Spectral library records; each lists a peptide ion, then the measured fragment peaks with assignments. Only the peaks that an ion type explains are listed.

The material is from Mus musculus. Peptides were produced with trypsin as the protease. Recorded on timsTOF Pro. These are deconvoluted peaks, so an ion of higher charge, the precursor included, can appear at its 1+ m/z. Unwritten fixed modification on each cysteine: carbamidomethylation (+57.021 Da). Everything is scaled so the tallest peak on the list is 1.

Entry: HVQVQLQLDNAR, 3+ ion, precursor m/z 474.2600
• 209.141   0.04 (a2)
• 228.133   0.05 (int. VQ)
• 237.133   0.07 (b2)
• 327.205   0.04 (int. VQV)
• 347.182   0.30 (b3-H2O)
• 348.164   0.06 (b3-NH3)
• 360.197   0.25 (y3)
• 365.192   0.36 (b3)
• 465.263   0.11 (b8-NH3++)
• 571.283   0.06 (y5-NH3)
• 574.306   0.05 (b5-H2O)
• 588.307   1.00 (y5)
• 592.320   0.58 (b5)
• 677.408   0.06 (a6)
• 698.357   0.07 (y6-H2O)
• 699.341   0.47 (y6-NH3)
• 705.404   0.31 (b6)
• 716.368   0.75 (y6)
• 812.427   0.04 (y7-NH3)
• 829.452   0.32 (y7)
Reliability: 99%